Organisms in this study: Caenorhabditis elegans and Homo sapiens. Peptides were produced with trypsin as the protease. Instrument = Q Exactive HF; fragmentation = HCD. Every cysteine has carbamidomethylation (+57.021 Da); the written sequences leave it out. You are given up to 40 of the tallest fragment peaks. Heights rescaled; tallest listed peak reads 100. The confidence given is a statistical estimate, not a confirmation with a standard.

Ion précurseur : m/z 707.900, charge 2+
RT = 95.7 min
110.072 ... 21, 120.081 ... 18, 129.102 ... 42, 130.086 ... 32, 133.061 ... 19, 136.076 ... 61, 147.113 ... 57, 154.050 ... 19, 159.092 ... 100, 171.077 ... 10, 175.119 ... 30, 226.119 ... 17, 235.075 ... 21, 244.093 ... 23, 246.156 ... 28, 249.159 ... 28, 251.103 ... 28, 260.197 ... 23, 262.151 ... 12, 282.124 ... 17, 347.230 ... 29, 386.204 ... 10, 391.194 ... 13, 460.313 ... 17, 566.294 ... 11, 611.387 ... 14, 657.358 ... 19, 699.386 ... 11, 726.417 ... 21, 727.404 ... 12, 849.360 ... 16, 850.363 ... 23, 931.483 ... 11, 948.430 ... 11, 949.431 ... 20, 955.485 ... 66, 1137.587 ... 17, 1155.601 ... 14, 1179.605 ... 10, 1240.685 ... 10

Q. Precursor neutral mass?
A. 1413.785 Da, calculated as (m/z − 1.00728) × 2.

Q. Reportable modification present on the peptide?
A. No, there is none to report.

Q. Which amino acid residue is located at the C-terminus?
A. That is lysine (K).

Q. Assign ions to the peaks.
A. {"y1": 147.113, "y2": 260.197, "y3": 347.230, "y4": 460.313, "b5": 611.387, "b6": 726.417, "b8": 955.485, "b10": 1155.601, "y1-H2O": 129.102, "y1-NH3": 130.086, "y11-H2O": 1240.685, "b10-H2O": 1137.587, "prec-NH3++": 699.386}

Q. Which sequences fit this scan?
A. RLEIVDNDISLK
Assignment confidence: 99%
Not ruled out: nothing close